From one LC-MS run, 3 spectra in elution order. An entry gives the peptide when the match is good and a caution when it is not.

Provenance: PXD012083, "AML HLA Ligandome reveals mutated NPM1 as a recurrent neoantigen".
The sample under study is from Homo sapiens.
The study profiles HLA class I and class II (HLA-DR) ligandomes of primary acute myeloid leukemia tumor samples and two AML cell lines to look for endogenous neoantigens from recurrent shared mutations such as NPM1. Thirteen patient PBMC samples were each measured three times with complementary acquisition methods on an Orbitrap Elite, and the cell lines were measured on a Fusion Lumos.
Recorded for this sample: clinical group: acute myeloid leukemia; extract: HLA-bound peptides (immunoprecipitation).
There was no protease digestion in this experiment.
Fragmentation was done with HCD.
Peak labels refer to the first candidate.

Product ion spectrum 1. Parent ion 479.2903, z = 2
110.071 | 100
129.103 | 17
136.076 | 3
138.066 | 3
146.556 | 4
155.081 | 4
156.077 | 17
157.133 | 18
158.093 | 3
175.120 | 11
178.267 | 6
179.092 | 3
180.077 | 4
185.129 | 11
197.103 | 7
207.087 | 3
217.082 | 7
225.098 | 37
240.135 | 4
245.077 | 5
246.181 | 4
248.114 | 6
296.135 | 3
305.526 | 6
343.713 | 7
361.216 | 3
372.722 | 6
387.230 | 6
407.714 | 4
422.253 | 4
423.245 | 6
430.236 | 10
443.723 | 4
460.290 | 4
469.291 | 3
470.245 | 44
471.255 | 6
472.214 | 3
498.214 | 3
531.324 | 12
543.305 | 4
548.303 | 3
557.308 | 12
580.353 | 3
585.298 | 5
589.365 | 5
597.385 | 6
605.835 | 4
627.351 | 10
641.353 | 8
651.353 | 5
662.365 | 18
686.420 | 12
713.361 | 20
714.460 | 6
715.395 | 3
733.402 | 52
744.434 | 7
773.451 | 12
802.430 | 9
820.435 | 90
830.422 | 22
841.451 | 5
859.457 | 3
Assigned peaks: none made
Match: unidentified
Observed mass: 956.566 Da
Part of the spectrum fits: HSAMAVVSR (2+, m/z 479.25): y_1 = 175.120, b_2 = 225.098, b_3 = 296.135, y_3 = 361.216, y_4 = 460.290, b_5 = 498.214, y_5 = 531.324, y_6 = 662.365, y_7 = 733.402, y_8 = 820.435

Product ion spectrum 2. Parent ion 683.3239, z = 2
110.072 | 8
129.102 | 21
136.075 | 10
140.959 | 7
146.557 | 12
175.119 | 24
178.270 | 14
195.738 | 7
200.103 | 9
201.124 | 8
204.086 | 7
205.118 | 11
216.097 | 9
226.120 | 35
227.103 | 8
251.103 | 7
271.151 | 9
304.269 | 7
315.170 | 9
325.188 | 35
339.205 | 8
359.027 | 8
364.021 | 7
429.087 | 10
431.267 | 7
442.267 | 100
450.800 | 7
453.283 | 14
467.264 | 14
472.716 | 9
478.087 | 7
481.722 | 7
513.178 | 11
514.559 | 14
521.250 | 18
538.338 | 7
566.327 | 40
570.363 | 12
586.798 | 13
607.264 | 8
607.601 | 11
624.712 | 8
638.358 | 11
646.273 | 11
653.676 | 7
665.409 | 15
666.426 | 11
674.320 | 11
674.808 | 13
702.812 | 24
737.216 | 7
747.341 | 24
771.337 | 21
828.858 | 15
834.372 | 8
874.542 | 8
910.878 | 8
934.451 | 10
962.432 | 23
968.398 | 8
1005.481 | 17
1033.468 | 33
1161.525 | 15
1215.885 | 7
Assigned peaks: y_2 +SV = 205.118, b_2 +NR = 271.151, b_4 +YS = 521.250, b_6 +PE = 747.341, b_7 +S = 834.372, b_8 +Q = 962.432, b_8++ = 481.722, b_9 +A = 1033.468, b_10 +Q = 1161.525, b_8-H2O++ = 472.716, precursor-H2O++ = 674.320, precursor-NH3++ = 674.808, Imm-Y = 136.075
Match: NRYSPESQAQSV
Probability: 0.98
Mods: none | Error: +0.9 ppm | Cleavages seen: 7 of 11 | Observed mass: 1364.633 Da

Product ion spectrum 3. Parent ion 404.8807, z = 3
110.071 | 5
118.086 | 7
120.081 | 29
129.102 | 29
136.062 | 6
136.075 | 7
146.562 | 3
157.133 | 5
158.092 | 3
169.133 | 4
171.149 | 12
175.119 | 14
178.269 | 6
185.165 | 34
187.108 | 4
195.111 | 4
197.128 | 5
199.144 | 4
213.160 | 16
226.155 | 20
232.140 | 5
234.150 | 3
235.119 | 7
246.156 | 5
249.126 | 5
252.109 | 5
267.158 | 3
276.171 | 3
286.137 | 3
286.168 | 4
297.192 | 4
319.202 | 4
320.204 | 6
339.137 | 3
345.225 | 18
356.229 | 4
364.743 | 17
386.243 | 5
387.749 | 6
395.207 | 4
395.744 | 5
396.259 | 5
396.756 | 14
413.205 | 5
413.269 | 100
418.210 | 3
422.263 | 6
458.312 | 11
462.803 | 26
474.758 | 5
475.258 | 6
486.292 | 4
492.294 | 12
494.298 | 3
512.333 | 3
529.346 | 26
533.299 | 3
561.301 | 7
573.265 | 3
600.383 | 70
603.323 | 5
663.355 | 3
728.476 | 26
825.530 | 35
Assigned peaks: none made
Match: no confident match
Observed mass: 1211.620 Da